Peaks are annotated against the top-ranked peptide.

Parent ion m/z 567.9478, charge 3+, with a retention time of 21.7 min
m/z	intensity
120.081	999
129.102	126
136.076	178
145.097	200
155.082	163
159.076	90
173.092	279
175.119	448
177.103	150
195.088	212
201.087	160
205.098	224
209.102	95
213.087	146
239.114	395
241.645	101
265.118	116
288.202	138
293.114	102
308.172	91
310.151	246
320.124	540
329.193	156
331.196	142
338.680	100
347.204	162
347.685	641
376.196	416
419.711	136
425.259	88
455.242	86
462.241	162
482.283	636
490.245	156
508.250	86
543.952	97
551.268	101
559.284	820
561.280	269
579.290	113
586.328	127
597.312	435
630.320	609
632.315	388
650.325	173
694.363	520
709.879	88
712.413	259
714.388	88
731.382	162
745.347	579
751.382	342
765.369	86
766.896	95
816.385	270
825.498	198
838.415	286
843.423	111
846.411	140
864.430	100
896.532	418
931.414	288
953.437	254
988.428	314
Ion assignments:
internal-GP	155.08
a2	173.09
y1	175.12
internal-GH	195.09
b2	201.09
internal-HA	209.10
internal-PN(deam)	213.09
y4++	241.65
y2	288.20
internal-LGH	308.17
y6++	347.69
y7++	376.20
y8++	419.71
y3	425.26
y4	482.28
b5-H2O	490.25
b5	508.25
b6-H2O	561.28
b6	579.29
y5	597.31
b7-H2O	632.32
b7	650.33
y6	694.36
b8-H2O	731.38
y7	751.38
y8	838.42
b9-H2O	846.41
b9	864.43
y9	953.44
Suggested sequence: EALGHAAVDSGPN(deam)GHLR 99%
Modifications: deamidation on N13
Elemental formula: C71H112N24O25
Monoisotopic mass: 1700.8230 Da
Precursor error: -0.9 ppm
Bond coverage: 13 of 16
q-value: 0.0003
Observed mass: 1700.822 Da
Residues whose order the peaks leave open: E1-A2, L3-H5

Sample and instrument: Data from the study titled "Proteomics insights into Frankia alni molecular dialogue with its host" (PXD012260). Taxon: Frankia alni ACN14a. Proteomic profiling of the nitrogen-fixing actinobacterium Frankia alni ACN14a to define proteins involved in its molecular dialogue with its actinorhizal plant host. Experimental condition: strain: ACN14a. enzyme=trypsin. Measurements were performed with Q Exactive as the instrument.